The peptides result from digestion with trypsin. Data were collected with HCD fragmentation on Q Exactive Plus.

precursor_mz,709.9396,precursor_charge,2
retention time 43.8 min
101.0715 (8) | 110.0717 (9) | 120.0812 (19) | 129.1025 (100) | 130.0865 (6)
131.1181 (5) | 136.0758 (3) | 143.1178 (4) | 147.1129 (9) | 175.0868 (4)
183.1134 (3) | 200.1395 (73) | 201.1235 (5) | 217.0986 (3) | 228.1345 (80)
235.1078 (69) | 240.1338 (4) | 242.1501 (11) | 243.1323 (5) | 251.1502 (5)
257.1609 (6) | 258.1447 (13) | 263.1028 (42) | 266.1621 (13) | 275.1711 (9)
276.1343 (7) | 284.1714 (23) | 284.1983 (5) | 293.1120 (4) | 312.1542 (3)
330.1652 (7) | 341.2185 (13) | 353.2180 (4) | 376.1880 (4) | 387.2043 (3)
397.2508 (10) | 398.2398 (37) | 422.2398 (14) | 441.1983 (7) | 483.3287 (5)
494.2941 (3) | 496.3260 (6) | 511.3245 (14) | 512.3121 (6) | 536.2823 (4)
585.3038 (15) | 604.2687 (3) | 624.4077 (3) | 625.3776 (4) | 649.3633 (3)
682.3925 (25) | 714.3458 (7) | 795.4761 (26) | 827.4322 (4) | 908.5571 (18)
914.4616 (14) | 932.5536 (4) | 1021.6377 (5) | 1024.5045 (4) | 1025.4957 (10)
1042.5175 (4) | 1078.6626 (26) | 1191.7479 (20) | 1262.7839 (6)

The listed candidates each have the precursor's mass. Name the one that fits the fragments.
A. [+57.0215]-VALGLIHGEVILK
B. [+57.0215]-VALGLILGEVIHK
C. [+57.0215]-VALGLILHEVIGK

The peptide is [+57.0215]-VALGLILGEVIHK (B).

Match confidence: good
Assignments:
147.1129: y1
284.1714: y2
496.3260: y4
682.3925: y6
795.4761: y7
908.5571: y8
1021.6377: y9
1078.6626: y10
1191.7479: y11
1262.7839: y12
228.1345: b2
341.2185: b3
398.2398: b4
511.3245: b5
624.4077: b6
130.0865: y1-NH3
266.1621: y2-H2O
129.1025: a1
200.1395: a2
483.3287: a5
242.1501: int. ALG
251.1502: int. IH
284.1983: int. LGL
110.0717: immonium H